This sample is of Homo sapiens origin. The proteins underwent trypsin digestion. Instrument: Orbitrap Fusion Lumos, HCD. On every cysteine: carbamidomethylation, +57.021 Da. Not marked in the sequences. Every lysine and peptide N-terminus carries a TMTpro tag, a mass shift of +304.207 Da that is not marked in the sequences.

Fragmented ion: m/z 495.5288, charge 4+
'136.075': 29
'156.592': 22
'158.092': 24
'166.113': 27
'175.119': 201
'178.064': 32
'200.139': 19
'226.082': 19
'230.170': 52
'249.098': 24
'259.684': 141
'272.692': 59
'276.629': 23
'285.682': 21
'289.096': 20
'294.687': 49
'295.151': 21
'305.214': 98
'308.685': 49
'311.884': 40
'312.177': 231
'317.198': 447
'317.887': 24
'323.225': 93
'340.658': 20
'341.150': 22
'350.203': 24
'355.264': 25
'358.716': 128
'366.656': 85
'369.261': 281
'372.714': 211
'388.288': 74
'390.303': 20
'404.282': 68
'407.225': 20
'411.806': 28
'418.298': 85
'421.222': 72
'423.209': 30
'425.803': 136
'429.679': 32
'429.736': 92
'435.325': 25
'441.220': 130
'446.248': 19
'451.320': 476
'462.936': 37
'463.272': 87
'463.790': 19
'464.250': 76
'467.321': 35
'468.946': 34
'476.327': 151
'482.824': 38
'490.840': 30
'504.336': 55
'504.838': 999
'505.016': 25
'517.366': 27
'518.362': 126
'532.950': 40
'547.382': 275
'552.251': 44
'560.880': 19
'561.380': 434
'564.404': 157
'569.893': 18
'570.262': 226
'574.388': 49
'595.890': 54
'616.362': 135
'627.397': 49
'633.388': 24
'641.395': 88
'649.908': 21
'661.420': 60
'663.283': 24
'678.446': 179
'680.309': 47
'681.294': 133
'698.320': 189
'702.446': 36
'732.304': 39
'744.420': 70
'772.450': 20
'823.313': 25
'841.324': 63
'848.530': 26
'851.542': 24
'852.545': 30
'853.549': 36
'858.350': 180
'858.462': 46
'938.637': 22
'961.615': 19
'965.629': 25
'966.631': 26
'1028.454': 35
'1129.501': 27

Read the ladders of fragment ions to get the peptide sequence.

For precursor m/z 495.5288 and charge 4+: neutral mass 1978.086 Da.

y ladder, read from the C-terminal end, beginning with water plus a proton (19.018):
y1 175.119: +156.101 = R
y2 312.177: +137.058 = H
y3 441.220: +129.043 = E
y4 570.262: +129.042 = E
y5 698.320: +128.058 = Q
y6 858.350: +160.030 = C(+57.02)
y8 1028.454: +170.104 = possibly A + V, or G + L/I
y9 1129.501: +101.047 = T
End of the y ladder to MH+: 849.59 = possibly K(+304.21) + L/I, after taking off the terminal +304.21

That gives <gap 849.59>T<gap 170.104>CQEEHR; these steps do not settle the rest.

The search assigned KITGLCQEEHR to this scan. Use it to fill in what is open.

The gap of 849.59 is [TMTpro]-K[TMTpro]I, calculated 849.593.
The gap of 170.104 is GL, calculated 170.106.
Total: 1978.092 Da calculated, 1978.086 Da from the precursor.

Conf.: 0.99
Marked peaks: y1 at 175.119, y2 at 312.177, y2++ at 156.592, y3 at 441.220, y4 at 570.262, y5 at 698.320, y6 at 858.350, y6++ at 429.679, y8 at 1028.454, y9 at 1129.501, b1++ at 369.261, b2++ at 425.803, b3++ at 476.327, b4++ at 504.838, b5++ at 561.380, b6++ at 641.395, y1-NH3 at 158.092, y2-NH3 at 295.151, y3-H2O at 423.209, y4-H2O at 552.251, y4-H2O++ at 276.629, y5-H2O at 680.309, y5-NH3 at 681.294, y5-H2O++ at 340.658, y5-NH3++ at 341.150, y6-NH3 at 841.324, b3-H2O++ at 467.321, internal CQ at 289.096, intact tag at 305.214